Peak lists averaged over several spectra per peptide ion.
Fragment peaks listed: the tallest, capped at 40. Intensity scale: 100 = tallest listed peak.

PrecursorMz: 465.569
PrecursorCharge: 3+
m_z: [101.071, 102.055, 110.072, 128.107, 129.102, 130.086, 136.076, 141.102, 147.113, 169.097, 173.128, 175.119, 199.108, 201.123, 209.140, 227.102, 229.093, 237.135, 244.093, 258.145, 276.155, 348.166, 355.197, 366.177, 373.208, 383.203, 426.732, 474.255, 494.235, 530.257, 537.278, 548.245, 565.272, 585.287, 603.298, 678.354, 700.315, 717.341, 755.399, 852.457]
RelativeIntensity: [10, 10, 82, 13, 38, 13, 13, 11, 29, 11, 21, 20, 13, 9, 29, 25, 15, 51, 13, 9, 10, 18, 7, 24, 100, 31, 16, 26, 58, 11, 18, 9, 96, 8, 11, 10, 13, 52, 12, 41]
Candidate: HVEQALNETPEK, confident, 99%
Modified residues: none; Theoretical neutral mass: 1393.6838 Da; Share of listed intensity explained: 78%; Bonds covered: 10 of 11; Order taken from the database: H1-V2
Annotated peaks: y1+ 147.11, y2+ 276.16, y3+ 373.21, y4+ 474.26, y5+ 603.30, y6+ 717.34, b2+ 237.14, b3+ 366.18, b4+ 494.24, b5+ 565.27, b6+ 678.35, y1-H2O+ 129.10, y1-NH3+ 130.09, y2-H2O+ 258.15, y3-H2O+ 355.20, y5-H2O+ 585.29, y6-NH3+ 700.32, b3-H2O+ 348.17, b5-NH3+ 548.25, a2+ 209.14, a5+ 537.28, internal TP 199.11, internal PE 227.10, internal NE 244.09, Imm-Q 101.07, Imm-E 102.06, Imm-H 110.07

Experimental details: The biological material was derived from Escherichia coli. Fragmentation by HCD.